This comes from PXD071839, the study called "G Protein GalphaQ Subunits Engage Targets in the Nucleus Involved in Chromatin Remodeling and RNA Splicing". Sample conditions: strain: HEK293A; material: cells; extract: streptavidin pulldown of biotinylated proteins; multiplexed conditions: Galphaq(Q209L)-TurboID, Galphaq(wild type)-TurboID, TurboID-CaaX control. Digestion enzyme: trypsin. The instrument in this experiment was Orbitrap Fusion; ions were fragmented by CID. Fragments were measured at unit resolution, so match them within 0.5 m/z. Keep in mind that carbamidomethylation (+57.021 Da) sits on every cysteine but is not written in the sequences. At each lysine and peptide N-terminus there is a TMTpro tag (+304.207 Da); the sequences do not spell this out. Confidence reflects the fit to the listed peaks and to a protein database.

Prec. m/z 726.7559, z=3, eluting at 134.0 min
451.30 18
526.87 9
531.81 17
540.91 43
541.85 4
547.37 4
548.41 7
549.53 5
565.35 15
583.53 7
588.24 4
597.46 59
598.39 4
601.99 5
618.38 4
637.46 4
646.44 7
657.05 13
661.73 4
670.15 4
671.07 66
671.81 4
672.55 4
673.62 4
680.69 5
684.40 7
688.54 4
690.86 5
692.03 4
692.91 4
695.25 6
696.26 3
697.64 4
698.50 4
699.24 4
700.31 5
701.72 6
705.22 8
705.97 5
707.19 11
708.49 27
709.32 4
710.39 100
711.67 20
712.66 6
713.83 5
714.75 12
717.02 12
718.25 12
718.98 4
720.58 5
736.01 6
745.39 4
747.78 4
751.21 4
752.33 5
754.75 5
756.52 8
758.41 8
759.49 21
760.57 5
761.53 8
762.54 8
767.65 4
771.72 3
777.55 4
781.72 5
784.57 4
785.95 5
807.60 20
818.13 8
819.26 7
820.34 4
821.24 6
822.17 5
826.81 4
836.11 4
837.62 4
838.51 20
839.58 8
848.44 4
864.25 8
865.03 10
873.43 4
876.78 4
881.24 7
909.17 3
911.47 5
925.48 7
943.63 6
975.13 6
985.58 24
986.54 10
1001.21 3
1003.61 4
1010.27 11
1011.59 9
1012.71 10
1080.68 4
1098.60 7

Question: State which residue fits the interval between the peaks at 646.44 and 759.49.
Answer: The gap amounts to 113.05; the matching residue is leucine or isoleucine (L/I) at residue mass 113.08.

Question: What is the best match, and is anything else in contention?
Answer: IEVLPSHLFLCNK (prob. 99%)

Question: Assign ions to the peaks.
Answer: 451.30 (y1) | 565.35 (y2) | 838.51 (y4) | 985.58 (y5) | 1098.60 (y6) | 710.39 (y9^2) | 646.44 (b3) | 759.49 (b4) | 943.63 (b6) | 1080.68 (b7) | 540.91 (b7^2) | 597.46 (b8^2) | 671.07 (b9^2) | 531.81 (b7-H2O^2) | 807.60 (b11^2 or y11-H2O^2) | 760.57 (b4 iso1) | 839.58 (y4 iso1) | 986.54 (y5 iso1)

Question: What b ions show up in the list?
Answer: b3, b4, b6, b7, b8 and b9.

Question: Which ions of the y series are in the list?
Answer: y1, y2, y4, y5, y6 and y9.

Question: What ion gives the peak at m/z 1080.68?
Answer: m/z 1080.68 is identified as b7, representing the first 7 residues (IEVLPSH), charge 1+.

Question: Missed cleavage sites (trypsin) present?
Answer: The peptide contains none.